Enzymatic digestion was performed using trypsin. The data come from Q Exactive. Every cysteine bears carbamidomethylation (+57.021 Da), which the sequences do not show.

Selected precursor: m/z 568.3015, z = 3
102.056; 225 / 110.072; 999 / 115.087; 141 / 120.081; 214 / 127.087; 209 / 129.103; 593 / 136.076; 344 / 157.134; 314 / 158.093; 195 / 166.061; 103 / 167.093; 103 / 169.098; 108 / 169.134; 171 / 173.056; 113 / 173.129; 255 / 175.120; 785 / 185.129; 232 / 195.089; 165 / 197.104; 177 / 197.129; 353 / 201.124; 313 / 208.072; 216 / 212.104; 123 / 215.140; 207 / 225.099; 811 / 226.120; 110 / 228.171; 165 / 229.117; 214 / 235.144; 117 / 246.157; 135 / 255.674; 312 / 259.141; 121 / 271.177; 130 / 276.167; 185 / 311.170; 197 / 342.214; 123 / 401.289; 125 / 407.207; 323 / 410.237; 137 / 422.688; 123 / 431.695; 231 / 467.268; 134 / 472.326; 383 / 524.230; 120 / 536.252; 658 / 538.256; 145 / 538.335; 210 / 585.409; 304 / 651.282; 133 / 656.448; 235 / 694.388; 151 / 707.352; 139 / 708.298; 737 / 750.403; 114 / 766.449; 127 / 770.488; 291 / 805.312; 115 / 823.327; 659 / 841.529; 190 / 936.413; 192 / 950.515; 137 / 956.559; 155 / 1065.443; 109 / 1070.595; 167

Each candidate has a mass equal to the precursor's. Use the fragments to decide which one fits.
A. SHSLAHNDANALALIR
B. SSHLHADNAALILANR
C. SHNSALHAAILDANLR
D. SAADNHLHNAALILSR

Answer: A
Count of matched b and y ions: 12 for A, 5 for B, 3 for C and 1 for D.

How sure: 0.99
Marked peaks:
175.120 → y1
401.289 → y3
472.326 → y4
585.409 → y5
656.448 → y6
770.488 → y7
841.529 → y8
956.559 → y9
1070.595 → y10
225.099 → b2
431.695 → b8 2+
524.230 → b10 2+
158.093 → y1-NH3
271.177 → y2-NH3
407.207 → b4-H2O
422.688 → b8-H2O 2+
197.104 → a2
110.072 → H immonium